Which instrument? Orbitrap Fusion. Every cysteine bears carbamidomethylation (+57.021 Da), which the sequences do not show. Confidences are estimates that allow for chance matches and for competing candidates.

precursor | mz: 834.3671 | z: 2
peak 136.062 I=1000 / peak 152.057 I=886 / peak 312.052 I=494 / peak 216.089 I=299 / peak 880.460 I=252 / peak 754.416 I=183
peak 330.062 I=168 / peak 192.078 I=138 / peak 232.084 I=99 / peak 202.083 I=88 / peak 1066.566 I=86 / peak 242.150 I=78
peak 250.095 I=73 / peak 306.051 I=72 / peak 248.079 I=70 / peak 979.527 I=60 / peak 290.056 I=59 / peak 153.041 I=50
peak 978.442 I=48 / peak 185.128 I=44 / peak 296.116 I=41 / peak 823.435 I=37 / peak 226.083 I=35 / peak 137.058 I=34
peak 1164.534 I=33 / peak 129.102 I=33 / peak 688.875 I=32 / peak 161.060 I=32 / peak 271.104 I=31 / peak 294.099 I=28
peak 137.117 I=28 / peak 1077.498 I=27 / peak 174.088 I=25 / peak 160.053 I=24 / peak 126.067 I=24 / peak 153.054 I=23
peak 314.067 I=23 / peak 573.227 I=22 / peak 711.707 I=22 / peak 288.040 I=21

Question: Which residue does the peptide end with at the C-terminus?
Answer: Arginine, R.

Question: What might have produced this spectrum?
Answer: {"NSSNTSVGS[Phospho]PSNTIGR[Label:13C(6)15N(4)]": "98%"}

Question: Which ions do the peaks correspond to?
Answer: 174.088 is a2+, 185.128 is y1+, 202.083 is b2+, 242.150 is y2+, 271.104 is b3-H2O+, 573.227 is b6-H2O+, 754.416 is y7+, 823.435 is y8-H3PO4+, 880.460 is y9-H3PO4+, 978.442 is y9+, 979.527 is y10-H3PO4+, 1066.566 is y11-H3PO4+, 1077.498 is y10+, 1164.534 is y11+

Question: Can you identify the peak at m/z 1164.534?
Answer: The peak at m/z 1164.534 is the ion y11+, which here means the last 11 residues (SVGSPSNTIGR), charge 1+.